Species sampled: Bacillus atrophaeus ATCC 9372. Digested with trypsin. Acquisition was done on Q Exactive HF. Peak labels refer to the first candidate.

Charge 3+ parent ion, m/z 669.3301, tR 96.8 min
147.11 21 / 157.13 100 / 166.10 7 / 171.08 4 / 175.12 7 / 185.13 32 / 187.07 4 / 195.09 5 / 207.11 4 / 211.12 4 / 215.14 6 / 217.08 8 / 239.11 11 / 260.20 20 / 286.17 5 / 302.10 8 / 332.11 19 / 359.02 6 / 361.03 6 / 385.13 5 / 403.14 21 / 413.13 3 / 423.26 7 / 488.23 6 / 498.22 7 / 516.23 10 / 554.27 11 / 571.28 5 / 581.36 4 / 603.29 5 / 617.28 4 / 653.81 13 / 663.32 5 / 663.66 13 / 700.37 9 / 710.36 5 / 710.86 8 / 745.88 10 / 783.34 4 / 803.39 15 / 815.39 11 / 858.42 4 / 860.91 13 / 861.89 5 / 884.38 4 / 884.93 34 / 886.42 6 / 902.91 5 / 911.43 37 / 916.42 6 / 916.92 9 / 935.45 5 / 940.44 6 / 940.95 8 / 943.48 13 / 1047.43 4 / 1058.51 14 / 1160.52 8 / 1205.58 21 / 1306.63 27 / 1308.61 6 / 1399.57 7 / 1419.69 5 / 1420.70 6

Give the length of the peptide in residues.
Peptide length = 17 residues.

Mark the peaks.
147.11 -> y(1), 260.20 -> y(2), 423.26 -> y(3), 700.37 -> y(5), 815.39 -> y(6), 943.48 -> y(7), 1058.51 -> y(8), 1205.58 -> y(9), 603.29 -> y(9)^2, 710.36 -> y(11)^2, 745.88 -> y(12)^2, 803.39 -> y(13)^2, 860.91 -> y(14)^2, 911.43 -> y(15)^2, 185.13 -> b(2), 286.17 -> b(3), 516.23 -> b(5), 1306.63 -> b(12), 653.81 -> b(12)^2, 902.91 -> y(15)-NH3^2, 498.22 -> b(5)-H2O, 157.13 -> a(2), 488.23 -> a(5), 663.32 -> precursor-H2O^3, 663.66 -> precursor-NH3^3, 187.07 -> int DA, 215.14 -> int LT, 217.08 -> int TD, 302.10 -> int DDA, 332.11 -> int TDD, 403.14 -> int TDDA, 710.86 -> y(11)^2 13C

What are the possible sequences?
ALTDDALTFDKDNYYIK (confidence 0.99)

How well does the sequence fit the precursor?
A theoretical m/z of 669.3300 puts the error at +0.2 ppm.

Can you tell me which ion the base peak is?
At m/z 157.13 the ion is a(2), which denotes the first 2 residues (AL), charge 1+, minus CO.

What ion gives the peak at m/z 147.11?
Ion: y(1). m/z: 147.11. Corresponds to the last residue (K), charge 1+.